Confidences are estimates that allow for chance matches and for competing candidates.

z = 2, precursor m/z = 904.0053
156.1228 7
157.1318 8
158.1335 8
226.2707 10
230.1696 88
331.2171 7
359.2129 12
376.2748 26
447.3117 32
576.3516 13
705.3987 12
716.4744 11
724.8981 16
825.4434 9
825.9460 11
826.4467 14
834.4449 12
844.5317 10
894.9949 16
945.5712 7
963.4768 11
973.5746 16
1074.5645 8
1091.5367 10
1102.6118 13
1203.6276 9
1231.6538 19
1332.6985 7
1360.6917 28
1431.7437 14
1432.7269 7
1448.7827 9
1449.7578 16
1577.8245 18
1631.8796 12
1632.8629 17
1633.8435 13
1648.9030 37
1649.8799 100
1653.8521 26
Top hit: [+229.1629]-EK[+229.1629]QEEEEAK[+229.1629] [0.99]
PTMs: a TMT 6/10/11-plex tag on the N-terminus, a TMT 6/10/11-plex tag on K2 and a TMT 6/10/11-plex tag on K9
Formula: C69[13C]12H134N15[15N]3O27
Calculated mass: 1805.9979 Da
Precursor error: -1.0 ppm
Bonds covered: 8 of 8
Protein: E3 ubiquitin-protein ligase HUWE1 (HUWE1, Q7Z6Z7)
Matched peaks: 230.17 is whole tag, 331.22 is a1, 359.21 is b1, 376.27 is y1, 447.31 is y2, 576.35 is y3, 705.40 is y4, 716.47 is b2, 724.90 is y8(2+), 834.44 is y5, 844.53 is b3, 894.99 is p-H2O(2+), 945.57 is a4, 963.48 is y6, 973.57 is b4, 1091.54 is y7, 1102.61 is b5, 1231.65 is b6, 1332.70 is a7, 1360.69 is b7, 1431.74 is b8, 1448.78 is y8

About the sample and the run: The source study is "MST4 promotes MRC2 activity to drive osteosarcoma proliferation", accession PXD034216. The sample was sourced from Homo sapiens. The digestion used trypsin. Instrument = Orbitrap Fusion; fragmentation = HCD.